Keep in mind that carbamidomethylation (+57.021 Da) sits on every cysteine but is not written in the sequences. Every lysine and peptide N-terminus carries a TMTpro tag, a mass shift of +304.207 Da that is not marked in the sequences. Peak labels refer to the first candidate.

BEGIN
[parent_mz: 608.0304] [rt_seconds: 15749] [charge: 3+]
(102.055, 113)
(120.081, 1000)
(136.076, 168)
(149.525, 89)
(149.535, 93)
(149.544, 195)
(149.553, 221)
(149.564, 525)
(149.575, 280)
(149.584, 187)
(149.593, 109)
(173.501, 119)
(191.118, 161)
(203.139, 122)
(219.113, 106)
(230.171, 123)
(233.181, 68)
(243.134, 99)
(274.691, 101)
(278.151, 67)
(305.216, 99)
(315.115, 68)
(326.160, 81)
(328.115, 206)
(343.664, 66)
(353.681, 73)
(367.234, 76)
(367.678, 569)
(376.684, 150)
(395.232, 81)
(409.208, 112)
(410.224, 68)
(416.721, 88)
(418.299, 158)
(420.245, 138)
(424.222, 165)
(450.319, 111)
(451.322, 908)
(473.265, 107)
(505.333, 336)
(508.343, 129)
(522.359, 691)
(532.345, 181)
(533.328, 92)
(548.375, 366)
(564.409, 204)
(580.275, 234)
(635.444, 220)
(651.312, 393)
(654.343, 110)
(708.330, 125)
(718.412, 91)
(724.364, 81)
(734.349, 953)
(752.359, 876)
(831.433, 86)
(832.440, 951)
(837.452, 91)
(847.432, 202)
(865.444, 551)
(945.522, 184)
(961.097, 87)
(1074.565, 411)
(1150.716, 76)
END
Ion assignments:
- y1, 451.322
- y2, 522.359
- y3, 635.444
- b1, 418.299
- b2, 505.333
- b5, 832.440
- b6, 945.522
- b7, 1074.565
- int PDD, 328.115
- immonium E, 102.055
- cleaved tag, 305.216
Candidates:
* LSPDDLELLAK (prob. 99%)
Modified residues: only the fixed ones | Calculated mass: 1821.0745 Da | Mass error: -2.8 ppm | Explained intensity: 29% | Backbone bonds with an ion: 8 of 10 | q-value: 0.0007 | Species: Mus musculus | Neutral mass: 1821.069 Da | Stretches of unproven order: P3-D5

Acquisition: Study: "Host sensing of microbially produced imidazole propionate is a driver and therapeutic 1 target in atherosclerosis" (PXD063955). Origin (species): Mus musculus. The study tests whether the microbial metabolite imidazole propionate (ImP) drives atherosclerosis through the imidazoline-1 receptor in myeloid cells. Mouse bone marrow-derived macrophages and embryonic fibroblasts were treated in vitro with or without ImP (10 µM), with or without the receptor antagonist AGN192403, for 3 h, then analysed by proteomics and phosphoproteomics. The digest was prepared with trypsin. Spectra were recorded on Orbitrap Fusion using HCD fragmentation.